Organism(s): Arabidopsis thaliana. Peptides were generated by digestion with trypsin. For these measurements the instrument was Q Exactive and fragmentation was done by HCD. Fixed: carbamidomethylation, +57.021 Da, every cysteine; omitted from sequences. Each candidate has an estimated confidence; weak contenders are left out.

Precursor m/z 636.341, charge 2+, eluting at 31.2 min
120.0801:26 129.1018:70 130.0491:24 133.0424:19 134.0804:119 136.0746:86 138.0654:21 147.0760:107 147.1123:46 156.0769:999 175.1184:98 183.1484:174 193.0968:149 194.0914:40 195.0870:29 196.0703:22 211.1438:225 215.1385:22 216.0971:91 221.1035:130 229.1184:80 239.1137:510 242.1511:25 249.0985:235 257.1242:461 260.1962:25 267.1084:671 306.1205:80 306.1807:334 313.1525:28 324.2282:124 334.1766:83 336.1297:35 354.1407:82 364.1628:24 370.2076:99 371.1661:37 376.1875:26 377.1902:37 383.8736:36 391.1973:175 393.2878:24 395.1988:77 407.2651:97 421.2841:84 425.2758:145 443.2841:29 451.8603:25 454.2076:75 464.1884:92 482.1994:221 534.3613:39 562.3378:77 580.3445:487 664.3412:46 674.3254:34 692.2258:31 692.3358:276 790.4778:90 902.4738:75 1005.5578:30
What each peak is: 156.0769 -> y_1, 257.1242 -> y_2, 370.2076 -> y_3, 580.3445 -> y_5, 790.4778 -> y_7, 267.1084 -> b_2, 354.1407 -> b_3, 482.1994 -> b_4, 692.3358 -> b_6, 395.1988 -> b_7²⁺, 902.4738 -> b_8, 138.0654 -> y_1-H2O, 562.3378 -> y_5-H2O, 249.0985 -> b_2-H2O, 336.1297 -> b_3-H2O, 464.1884 -> b_4-H2O, 674.3254 -> b_6-H2O, 239.1137 -> a_2, 454.2076 -> a_4, 664.3412 -> a_6, 183.1484 -> internal PI-CO, 211.1438 -> internal PI, 215.1385 -> internal LT, 216.0971 -> internal SQ, 313.1525 -> internal SQP, 324.2282 -> internal IPL, 421.2841 -> internal PIPL, 425.2758 -> internal PLLT, 534.3613 -> internal PIPLL
Proposed sequence: HESQPIPLLTH (confidence 99%)
Mods: none; Elemental formula: C57H90N16O17; Cleavages seen: 8 of 10; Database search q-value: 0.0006; Cleavage: one end was not made by the enzyme